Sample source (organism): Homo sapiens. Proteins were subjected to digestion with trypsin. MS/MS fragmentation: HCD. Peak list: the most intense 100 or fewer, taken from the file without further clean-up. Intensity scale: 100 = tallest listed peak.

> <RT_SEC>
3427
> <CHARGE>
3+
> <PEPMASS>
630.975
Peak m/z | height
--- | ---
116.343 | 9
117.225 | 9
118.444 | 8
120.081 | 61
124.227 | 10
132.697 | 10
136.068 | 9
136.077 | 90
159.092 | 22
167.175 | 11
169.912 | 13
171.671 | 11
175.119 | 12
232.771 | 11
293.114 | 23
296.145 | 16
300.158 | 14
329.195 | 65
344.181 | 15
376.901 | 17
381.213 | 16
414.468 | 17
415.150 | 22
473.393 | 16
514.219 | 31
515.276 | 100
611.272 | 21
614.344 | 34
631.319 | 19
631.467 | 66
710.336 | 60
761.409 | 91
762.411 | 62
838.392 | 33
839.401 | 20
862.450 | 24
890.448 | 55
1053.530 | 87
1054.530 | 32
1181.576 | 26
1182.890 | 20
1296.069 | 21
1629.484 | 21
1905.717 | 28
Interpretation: VPDSDPVQYEFVWGPR (99%)
Modifications: none
Molecular formula: C88H123N21O26
Monoisotopic mass: 1889.8948 Da
Intensity explained: 71%
Bond coverage: 10 of 15
Protein's organism: Homo sapiens
Order taken from the database: V1-D5, G14-P15
Assignments: [(120.081, "F immonium"), (136.077, "Y immonium"), (159.092, "W immonium"), (175.119, "y1"), (293.114, "int(YE)"), (329.195, "y3"), (381.213, "y6^2"), (415.150, "int(PDSD)"), (514.219, "b5"), (515.276, "y4"), (611.272, "b6"), (614.344, "y5"), (710.336, "b7"), (761.409, "y6"), (762.411, "y6 M+1"), (838.392, "b8"), (839.401, "b8 M+1"), (890.448, "y7"), (1053.530, "y8"), (1054.530, "y8 M+1"), (1181.576, "y9")]